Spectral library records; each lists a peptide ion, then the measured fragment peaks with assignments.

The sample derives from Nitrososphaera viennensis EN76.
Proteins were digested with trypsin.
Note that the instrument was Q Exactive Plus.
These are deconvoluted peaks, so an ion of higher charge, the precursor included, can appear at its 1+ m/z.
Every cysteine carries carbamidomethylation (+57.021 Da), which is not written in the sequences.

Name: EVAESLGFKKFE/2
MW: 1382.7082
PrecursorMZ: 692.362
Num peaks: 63
100.5710 1
101.2498 2
102.0553 17 a1
106.6074 2
107.3468 1
110.0715 3
120.0809 23 F immonium
129.0935 1
129.1023 62
136.0758 2
148.0600 5 y1
171.1118 2 int. VA
173.0921 6 int. AE-CO
183.1133 24
199.0708 2 int. ES-H2O
201.0872 33 int. AE
201.1233 100 a2
211.1078 11 b2-H2O
217.0817 2 int. ES
229.1181 43 b2
229.4262 1
254.1501 6
257.1971 13 int. KK
270.1071 10 int. AES-H2O
271.0333 1
276.1699 4 int. FK
282.1445 21 b3-H2O
288.1187 9 int. AES
295.1292 23 y2
300.1554 17 b3
333.1918 6 int. GFK
383.1920 2
401.2029 2 a4
405.2112 3 y3-H2O
411.1833 3 b4-H2O
423.2235 21 y3
429.1960 2 b4
461.2866 5 int. GFKK
478.2652 2 y8^2+
498.2183 9 b5-H2O
516.2309 3 b5
542.7809 3 y9^2+
551.3188 18 y4
574.3752 3
595.8298 3
608.3591 3
661.4011 8
668.3206 2 b7-H2O
683.3548 7 prec-H2O^2+
698.3865 6 y5
755.4064 30 y6
790.4451 4
808.4758 5
861.4741 2
868.4830 10 y7
920.5032 2
937.5042 4 y8-H2O
955.5292 27 y8
1071.5822 2 b10-H2O
1084.5680 13 y9
1089.5778 3
1137.5726 3
1155.5992 44 y10
Posterior probability: 99%